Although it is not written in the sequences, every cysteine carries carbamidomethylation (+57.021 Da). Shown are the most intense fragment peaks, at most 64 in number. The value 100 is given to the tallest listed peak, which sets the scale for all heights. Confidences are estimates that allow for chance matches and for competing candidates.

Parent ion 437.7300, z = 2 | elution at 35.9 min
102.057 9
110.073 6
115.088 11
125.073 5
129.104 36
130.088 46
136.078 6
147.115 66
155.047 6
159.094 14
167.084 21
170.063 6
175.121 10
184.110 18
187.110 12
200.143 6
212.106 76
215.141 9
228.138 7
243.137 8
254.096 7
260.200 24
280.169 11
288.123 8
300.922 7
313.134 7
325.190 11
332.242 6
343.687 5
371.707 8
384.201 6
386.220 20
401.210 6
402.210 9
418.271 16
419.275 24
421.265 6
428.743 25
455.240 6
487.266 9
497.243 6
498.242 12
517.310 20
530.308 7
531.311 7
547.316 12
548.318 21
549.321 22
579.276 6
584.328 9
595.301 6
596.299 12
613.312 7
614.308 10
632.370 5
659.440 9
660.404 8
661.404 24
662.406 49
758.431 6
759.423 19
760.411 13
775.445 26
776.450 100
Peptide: NGWEQIK
Certainty: 0.90
Close rivals: none close
Modified residues: none
Calculated monoisotopic mass: 873.4345 Da
Error: +12.5 ppm
Organism: Carnobacterium maltaromaticum
Observed mass: 873.445 Da
Residues the ladder does not order: G2-Q5
Annotated peaks:
mz,ion
102.057,immonium E
130.088,y1-NH3
147.115,y1
155.047,b2-NH3
159.094,immonium W
260.200,y2
760.411,y6

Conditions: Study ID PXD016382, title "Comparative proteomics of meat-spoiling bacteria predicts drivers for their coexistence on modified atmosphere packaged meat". Sample conditions: material: bacterial cells; medium: meat simulation medium; time: exponential growth phase. Proteolysis: trypsin. Tandem mass spectra were obtained on Q Exactive HF-X by means of HCD fragmentation.